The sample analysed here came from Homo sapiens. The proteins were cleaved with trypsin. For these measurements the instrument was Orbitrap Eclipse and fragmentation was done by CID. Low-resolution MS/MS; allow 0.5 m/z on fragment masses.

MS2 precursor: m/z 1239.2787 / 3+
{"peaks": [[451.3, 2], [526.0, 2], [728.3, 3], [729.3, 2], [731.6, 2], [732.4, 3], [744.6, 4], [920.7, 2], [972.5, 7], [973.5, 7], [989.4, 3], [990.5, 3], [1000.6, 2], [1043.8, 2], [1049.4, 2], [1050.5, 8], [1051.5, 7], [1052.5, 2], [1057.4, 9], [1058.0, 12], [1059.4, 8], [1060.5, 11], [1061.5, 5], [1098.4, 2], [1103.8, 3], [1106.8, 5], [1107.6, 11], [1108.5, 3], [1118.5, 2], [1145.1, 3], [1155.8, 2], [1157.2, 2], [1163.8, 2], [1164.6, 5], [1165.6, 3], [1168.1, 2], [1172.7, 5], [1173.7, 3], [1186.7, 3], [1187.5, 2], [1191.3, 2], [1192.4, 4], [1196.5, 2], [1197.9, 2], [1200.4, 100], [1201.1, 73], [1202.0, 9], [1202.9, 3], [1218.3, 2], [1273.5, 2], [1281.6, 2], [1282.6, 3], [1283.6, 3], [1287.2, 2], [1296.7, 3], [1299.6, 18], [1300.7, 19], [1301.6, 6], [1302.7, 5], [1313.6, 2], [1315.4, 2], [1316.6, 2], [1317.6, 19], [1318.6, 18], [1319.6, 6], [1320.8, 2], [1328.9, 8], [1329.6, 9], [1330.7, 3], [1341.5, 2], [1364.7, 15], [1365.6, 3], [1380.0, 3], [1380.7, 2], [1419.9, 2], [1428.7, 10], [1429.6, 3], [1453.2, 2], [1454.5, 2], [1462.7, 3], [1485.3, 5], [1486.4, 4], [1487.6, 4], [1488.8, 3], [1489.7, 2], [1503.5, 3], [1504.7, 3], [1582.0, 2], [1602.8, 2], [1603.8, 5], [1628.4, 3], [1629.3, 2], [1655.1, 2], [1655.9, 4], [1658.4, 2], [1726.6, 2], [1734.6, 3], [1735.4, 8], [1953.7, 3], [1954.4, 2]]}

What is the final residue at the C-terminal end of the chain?
K = lysine.

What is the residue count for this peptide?
31 residues.

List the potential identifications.
1) ANYLSQALQAGTVWVNC[Carbamidomethyl]YDVFGAQSPFGGYK[TMTpro] - 99%

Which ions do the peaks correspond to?
451.3 (y1); 728.3 (y4); 1059.4 (y7); 1462.7 (y11); 1057.4 (y16²⁺); 1200.4 (y18²⁺); 1328.9 (y21²⁺); 1428.7 (y23²⁺); 989.4 (b9); 1060.5 (b10); 1317.6 (b13); 1602.8 (b15); 1329.6 (b24²⁺); 1299.6 (b13-H2O); 729.3 (y4 M+1); 1061.5 (b10 M+1); 1318.6 (b13 M+1)

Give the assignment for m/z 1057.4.
It is y16²⁺ at m/z 1057.4: the last 16 residues (NCYDVFGAQSPFGGYK), charge 2+.